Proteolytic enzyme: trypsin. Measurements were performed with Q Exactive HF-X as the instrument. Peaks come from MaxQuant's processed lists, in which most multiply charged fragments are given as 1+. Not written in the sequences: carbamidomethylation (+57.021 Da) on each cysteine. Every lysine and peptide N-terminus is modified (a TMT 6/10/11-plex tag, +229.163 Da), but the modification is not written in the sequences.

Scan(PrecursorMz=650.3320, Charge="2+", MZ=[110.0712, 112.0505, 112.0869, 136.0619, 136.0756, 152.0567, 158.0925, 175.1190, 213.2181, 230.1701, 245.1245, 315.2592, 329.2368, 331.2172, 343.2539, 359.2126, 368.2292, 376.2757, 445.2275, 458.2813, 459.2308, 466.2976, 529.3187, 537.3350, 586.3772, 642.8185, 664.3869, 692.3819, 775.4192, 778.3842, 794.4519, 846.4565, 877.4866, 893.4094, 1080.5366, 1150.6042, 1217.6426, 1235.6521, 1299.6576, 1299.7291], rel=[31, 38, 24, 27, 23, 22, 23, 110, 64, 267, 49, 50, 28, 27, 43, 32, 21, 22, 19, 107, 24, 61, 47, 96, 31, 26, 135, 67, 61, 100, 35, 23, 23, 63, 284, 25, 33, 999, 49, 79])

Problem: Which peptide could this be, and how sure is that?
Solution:
1. IDAYM(ox)AQSR [0.99]

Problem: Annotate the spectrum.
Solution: 230.17 = intact tag, 664.39 = a4, 175.12 = y1, 458.28 = b2, 778.38 = y7-64, 692.38 = b4, 893.41 = y8-64, 775.42 = b5-64, 315.26 = a1, 245.12 = y2-17, 1299.66 = p, 529.32 = b3, 343.25 = b1, 112.09 = immonium R-17, 846.46 = b6-64, 136.08 = immonium Y, 158.09 = y1-17

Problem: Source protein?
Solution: Band 3 anion transport protein (SLC4A1, P02730), residues 296 to 304.

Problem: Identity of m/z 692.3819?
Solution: At m/z 692.3819: b4, corresponding to the first 4 residues (IDAY), charge 1+.

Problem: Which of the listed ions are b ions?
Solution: b1, b2, b3 and b4.

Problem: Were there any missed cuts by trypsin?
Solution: There are none.